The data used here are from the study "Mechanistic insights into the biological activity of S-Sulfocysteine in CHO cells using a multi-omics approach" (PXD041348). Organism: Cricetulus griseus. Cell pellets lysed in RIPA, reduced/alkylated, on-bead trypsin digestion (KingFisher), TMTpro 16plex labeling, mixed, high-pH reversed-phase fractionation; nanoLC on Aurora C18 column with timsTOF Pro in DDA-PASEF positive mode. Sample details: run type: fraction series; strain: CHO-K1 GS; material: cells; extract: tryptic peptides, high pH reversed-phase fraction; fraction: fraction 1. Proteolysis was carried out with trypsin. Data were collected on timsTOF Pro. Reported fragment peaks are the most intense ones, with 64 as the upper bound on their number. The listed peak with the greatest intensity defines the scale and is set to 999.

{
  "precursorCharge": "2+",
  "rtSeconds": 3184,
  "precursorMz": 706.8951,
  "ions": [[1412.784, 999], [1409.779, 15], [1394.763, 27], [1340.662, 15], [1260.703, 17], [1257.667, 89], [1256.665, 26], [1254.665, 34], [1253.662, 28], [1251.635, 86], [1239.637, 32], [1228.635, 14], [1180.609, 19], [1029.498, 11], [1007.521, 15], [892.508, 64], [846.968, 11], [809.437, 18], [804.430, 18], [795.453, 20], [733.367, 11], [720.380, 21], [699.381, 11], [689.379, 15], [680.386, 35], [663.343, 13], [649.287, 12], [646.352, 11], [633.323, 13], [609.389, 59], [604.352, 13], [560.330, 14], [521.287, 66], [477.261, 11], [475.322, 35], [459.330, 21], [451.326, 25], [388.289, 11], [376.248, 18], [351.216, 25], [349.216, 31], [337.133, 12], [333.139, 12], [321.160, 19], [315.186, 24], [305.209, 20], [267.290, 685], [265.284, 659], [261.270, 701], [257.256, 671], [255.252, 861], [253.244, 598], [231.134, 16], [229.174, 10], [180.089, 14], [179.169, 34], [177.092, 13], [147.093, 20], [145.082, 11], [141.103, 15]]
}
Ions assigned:
451.326 → y1
521.287 → b2
609.389 → y3
689.379 → b4
795.453 → y5
892.508 → y6
1007.521 → y7
1412.784 → p
Rank 1: [TMTpro]-TDPADGTK[TMTpro]
Assignment confidence: 90%
Mods: a TMTpro tag on the N-terminus and a TMTpro tag on K8 | Formula: C48[13C]14H103N11[15N]4O21 | Calculated monoisotopic mass: 1411.7804 Da | Share of listed intensity explained: 20% | Cleavages seen: 6 of 7 | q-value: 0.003 | Measured neutral mass: 1411.776 Da | Residues the ladder does not order: G6-T7